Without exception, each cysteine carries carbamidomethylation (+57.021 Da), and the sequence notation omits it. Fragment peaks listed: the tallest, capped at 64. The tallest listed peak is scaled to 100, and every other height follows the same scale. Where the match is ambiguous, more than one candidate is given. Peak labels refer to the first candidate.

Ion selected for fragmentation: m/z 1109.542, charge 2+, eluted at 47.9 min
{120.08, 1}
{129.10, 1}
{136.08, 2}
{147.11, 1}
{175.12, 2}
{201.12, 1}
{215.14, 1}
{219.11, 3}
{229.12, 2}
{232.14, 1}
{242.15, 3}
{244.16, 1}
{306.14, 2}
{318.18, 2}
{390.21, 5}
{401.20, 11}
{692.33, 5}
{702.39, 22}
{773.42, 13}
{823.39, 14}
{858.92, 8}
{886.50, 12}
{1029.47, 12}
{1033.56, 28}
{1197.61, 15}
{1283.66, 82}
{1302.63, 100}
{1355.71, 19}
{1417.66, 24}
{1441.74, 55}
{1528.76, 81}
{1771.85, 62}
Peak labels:
* 175.12 = y1 +R
* 232.14 = y2 +G
* 390.21 = y4 +TG
* 702.39 = y8
* 773.42 = y9 +A
* 886.50 = y10 +L
* 1033.56 = y11 +F
* 1283.66 = y13 +SY
* 1441.74 = y15 +SA
* 1528.76 = y16 +S
* 1771.85 = y19 +GDA
* 219.11 = b2 +AF
* 318.18 = b3 +V
* 201.12 = int(VE-CO)
* 215.14 = int(IT)
* 229.12 = int(VE)
* 242.15 = int(LAG)
* 120.08 = imm(F)
* 136.08 = imm(Y)
Peptide: AFVEGDASSASYFLAGAAITGGR
Reliability: high
PTMs: none
Intensity explained: 64%
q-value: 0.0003
Source protein: 3-phosphoshikimate 1-carboxyvinyltransferase (PPAR00522_LOCUS12681, A0A7S0YHR7)
Measured neutral mass: 2217.069 Da
Stretches of unproven order: A1-F2, G5-A7, S9-A10, S11-Y12, G16-I19, T20-G21

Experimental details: The sample was sourced from Polytomella sp. SAG 198.80. Sample conditions: strain: SAG 198.80; material: cells; medium: HBP medium with butyrate (1 gC/L); time: exponential growth phase. Proteolytic enzyme: trypsin. These spectra were measured on Q Exactive HF.